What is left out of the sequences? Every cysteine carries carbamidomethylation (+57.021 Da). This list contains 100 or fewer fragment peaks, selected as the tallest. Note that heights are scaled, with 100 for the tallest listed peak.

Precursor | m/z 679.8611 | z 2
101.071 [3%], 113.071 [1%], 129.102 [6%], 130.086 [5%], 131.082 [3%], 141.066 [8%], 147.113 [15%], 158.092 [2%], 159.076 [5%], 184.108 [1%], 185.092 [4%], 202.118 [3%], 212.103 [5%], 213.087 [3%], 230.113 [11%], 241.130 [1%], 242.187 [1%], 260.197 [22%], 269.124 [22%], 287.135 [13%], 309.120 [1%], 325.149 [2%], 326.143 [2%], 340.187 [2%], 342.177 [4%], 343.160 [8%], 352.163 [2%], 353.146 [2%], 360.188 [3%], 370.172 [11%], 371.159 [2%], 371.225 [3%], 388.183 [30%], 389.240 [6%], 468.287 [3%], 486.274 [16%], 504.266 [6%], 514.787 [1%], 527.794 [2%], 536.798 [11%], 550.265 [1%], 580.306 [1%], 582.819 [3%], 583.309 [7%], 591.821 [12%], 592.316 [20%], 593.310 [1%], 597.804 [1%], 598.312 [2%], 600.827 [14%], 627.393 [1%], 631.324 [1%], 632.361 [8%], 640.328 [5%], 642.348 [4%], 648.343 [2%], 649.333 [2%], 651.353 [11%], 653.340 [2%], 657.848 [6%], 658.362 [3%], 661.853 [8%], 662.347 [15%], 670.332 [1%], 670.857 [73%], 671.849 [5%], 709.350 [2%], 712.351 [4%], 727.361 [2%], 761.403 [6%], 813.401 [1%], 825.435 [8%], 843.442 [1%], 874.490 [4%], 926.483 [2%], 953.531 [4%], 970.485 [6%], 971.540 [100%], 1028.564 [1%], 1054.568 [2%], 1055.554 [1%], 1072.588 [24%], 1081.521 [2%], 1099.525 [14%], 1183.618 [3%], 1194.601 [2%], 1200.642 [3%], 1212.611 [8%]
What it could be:
* GTQTPLEKDELK (prob. 99%)
Modifications: none | Elemental formula: C58H99N15O22 | Theoretical neutral mass: 1357.7089 Da | Error: -0.9 ppm | Intensity explained: 84% | Precursor neutral mass: 1357.708 Da
Fragment ions:
| m/z | ion |
|---|---|
| 147.113 | y1 |
| 260.197 | y2 |
| 389.240 | y3 |
| 504.266 | y4 |
| 632.361 | y5 |
| 761.403 | y6 |
| 874.490 | y7 |
| 971.540 | y8 |
| 486.274 | y8^2+ |
| 1072.588 | y9 |
| 536.798 | y9^2+ |
| 1200.642 | y10 |
| 600.827 | y10^2+ |
| 651.353 | y11^2+ |
| 159.076 | b2 |
| 287.135 | b3 |
| 388.183 | b4 |
| 727.361 | b7 |
| 970.485 | b9 |
| 1099.525 | b10 |
| 550.265 | b10^2+ |
| 1212.611 | b11 |
| 129.102 | y1-H2O |
| 130.086 | y1-NH3 |
| 242.187 | y2-H2O |
| 371.225 | y3-H2O |
| 953.531 | y8-H2O |
| 1054.568 | y9-H2O |
| 1055.554 | y9-NH3 |
| 527.794 | y9-H2O^2+ |
| 1183.618 | y10-NH3 |
| 591.821 | y10-H2O^2+ |
| 592.316 | y10-NH3^2+ |
| 642.348 | y11-H2O^2+ |
| 141.066 | b2-H2O |
| 269.124 | b3-H2O |
| 370.172 | b4-H2O |
| 371.159 | b4-NH3 |
| 580.306 | b6-H2O |
| 709.350 | b7-H2O |
| 1081.521 | b10-H2O |
| 1194.601 | b11-H2O |
| 597.804 | b11-H2O^2+ |
| 131.082 | a2 |
| 360.188 | a4 |
| 670.857 | prec-H2O^2+ |
| 202.118 | internal TQ-CO |
| 212.103 | internal TQ-H2O |
| 230.113 | internal TQ |
| 340.187 | internal PLE |
| 583.309 | internal PLEKD |
| 712.351 | internal PLEKDE |
| 101.071 | immonium Q |

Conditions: Sample details: run type: standard. The fragmentation method was HCD. The sample consists of synthetic peptides.